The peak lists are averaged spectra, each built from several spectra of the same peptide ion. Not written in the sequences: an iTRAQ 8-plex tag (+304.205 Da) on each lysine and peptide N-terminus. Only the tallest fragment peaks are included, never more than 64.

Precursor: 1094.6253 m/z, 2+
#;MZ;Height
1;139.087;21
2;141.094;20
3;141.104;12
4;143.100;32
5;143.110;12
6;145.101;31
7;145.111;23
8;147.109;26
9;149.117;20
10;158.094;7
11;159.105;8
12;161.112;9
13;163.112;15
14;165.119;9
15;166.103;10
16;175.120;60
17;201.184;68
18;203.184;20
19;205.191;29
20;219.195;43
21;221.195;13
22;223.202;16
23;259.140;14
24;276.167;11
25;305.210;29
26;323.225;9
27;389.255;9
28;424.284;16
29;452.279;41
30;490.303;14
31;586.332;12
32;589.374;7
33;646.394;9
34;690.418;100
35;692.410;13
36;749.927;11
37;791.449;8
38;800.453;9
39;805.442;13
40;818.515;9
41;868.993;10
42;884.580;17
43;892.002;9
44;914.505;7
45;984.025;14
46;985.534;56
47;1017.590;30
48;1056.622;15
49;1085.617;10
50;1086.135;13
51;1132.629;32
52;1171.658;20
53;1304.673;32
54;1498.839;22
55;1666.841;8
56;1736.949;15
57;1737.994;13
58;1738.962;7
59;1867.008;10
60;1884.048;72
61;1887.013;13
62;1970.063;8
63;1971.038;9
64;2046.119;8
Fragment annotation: 175.12 [y1]; 276.17 [y2]; 389.26 [y3]; 490.30 [y4]; 589.37 [y5]; 690.42 [y6]; 805.44 [y7]; 1017.59 [y9]; 1132.63 [y10]; 1304.67 [y12]; 1736.95 [y13]; 868.99 [y13++]; 452.28 [b1]; 884.58 [b2]; 1056.62 [b4]; 1171.66 [b5]; 692.41 [b7++]; 1498.84 [b8]; 749.93 [b8++]; 800.45 [b9++]; 158.09 [y1-NH3]; 259.14 [y2-NH3]; 791.45 [b9-H2O++]; 892.00 [b11-NH3++]; 424.28 [a1]; 1085.62 [prec-H2O++]; 1086.14 [prec-NH3++]; 305.21 [cleaved tag]
Candidates:
  FKGDDIVDTVTLTR, 99%
Modified residues: only the fixed ones
Elemental formula: C83[13C]14H162N24[15N]2O30
Calculated monoisotopic mass: 2187.2361 Da
Cleavages seen: 11 of 13
From protein: Elongation factor P-like protein (yeiP, P0A6N8)
Position in protein: 56-69
Organism: Escherichia coli

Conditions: The sample is from Escherichia coli. MS/MS fragmentation: HCD.